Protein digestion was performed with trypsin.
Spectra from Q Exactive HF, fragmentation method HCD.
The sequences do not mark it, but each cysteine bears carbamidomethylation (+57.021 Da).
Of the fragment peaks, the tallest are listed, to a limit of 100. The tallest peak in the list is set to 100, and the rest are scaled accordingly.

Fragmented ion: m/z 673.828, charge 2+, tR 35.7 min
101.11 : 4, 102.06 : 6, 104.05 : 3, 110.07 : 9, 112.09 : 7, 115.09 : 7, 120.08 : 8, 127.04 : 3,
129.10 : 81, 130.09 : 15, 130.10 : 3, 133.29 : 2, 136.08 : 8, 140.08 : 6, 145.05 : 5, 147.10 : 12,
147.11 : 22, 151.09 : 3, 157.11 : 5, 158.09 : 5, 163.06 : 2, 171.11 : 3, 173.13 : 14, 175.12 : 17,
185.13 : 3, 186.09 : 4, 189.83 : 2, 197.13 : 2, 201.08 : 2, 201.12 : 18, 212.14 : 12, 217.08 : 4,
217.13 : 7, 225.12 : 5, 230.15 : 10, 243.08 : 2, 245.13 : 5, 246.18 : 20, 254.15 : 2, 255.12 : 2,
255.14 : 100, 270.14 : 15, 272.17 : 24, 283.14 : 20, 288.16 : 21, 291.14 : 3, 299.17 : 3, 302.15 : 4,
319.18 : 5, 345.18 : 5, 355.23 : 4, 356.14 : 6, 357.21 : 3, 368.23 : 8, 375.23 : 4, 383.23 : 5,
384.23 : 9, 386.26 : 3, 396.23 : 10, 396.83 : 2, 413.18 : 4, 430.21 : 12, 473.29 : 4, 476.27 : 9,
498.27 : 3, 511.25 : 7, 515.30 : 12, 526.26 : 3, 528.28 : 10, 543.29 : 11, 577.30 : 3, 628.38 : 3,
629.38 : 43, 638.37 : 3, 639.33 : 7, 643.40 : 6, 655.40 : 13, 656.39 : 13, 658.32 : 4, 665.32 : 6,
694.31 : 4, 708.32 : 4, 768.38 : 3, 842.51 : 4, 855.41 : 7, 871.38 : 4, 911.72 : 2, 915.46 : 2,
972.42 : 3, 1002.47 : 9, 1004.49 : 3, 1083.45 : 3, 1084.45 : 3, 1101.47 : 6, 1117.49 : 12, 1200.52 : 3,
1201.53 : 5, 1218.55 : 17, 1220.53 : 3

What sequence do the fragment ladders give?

The precursor ion at m/z 673.828 carries charge 2+, so its neutral mass is 1345.641 Da.

The y series is read from the C-terminus and starts from water plus a proton (19.018):
y1 147.11: +128.09 = K
y2 246.18: +99.07 = V
y3 375.23: +129.05 = E
y4 476.27: +101.04 = T
y5 639.33: +163.06 = Y
y6 768.38: +129.05 = E
y7 855.41: +87.03 = S
y8 1002.47: +147.06 = F
y9 1117.49: +115.02 = D
y10 1218.55: +101.06 = T
What remains between the final y ion and the whole peptide (MH+)? 128.10 = K

b series, reading in from the N-terminus, initial value a proton (1.007):
b2 230.15: +229.14 = maybe K + T; order not shown
b3 345.18: +115.03 = D
b? 708.32: +363.14 = residues left unassigned
b? 871.38: +163.06 = Y
b? 972.42: +101.04 = T
b? 1101.47: +129.05 = E
b? 1200.52: +99.05 = V
Beyond the last b ion, up to the whole peptide (MH+, less water): 128.12 = K

Answer: the peptide is KTDFSEYTEVK, with calculated mass 1345.640 Da.

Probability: 99%
Matched peaks:
- 101.11: a1+
- 102.06: imm. E
- 120.08: imm. F
- 129.10: y1-H2O+
- 130.09: y1-NH3+
- 136.08: imm. Y
- 147.11: y1+
- 212.14: b2-H2O+
- 230.15: b2+
- 246.18: y2+
- 345.18: b3+
- 357.21: y3-H2O+
- 375.23: y3+
- 476.27: y4+
- 639.33: y5+
- 665.32: p-NH3++
- 708.32: b6+
- 768.38: y6+
- 855.41: y7+
- 871.38: b7+
- 972.42: b8+
- 1002.47: y8+
- 1083.45: b9-H2O+
- 1084.45: b9-NH3+
- 1101.47: b9+
- 1117.49: y9+
- 1200.52: b10+
- 1201.53: y10-NH3+
- 1218.55: y10+